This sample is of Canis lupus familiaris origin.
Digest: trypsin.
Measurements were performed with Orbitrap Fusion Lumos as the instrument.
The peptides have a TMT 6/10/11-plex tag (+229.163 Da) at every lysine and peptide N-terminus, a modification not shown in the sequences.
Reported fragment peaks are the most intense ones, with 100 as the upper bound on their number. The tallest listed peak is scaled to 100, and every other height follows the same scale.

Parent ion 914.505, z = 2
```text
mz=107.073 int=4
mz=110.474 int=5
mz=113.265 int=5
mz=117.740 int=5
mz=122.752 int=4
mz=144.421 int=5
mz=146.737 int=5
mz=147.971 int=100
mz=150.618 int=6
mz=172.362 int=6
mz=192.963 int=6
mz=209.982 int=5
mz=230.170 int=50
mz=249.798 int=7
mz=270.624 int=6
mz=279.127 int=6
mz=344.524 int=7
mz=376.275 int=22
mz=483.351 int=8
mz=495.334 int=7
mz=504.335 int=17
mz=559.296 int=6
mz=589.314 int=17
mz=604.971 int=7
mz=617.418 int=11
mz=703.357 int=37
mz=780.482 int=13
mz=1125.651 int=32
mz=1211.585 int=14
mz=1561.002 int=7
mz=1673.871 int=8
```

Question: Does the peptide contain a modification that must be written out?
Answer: No, there is none to report.

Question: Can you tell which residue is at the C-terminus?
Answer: Lysine [K].

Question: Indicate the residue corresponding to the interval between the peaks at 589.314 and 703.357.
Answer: The match is asparagine (N): gap 114.043, residue mass 114.043.

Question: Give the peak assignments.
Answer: 376.275 = y1 +K; 504.335 = y2 +Q; 617.418 = y3 +L; 780.482 = y4 +Y; 1125.651 = y7 +PTF; 589.314 = b4; 703.357 = b5 +N; 1211.585 = b9; 230.170 = cleaved tag

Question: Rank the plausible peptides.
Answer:
1) SGQSNPTFYLQK (secure, 99%)

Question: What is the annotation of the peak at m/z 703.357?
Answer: The annotation at m/z 703.357 is b5, which stands for the first 5 residues (SGQSN), charge 1+.

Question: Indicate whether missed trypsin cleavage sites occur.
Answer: Missed sites: 0.

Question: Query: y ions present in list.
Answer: y1, y2, y3, y4 and y7.

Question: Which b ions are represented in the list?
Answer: b4, b5 and b9.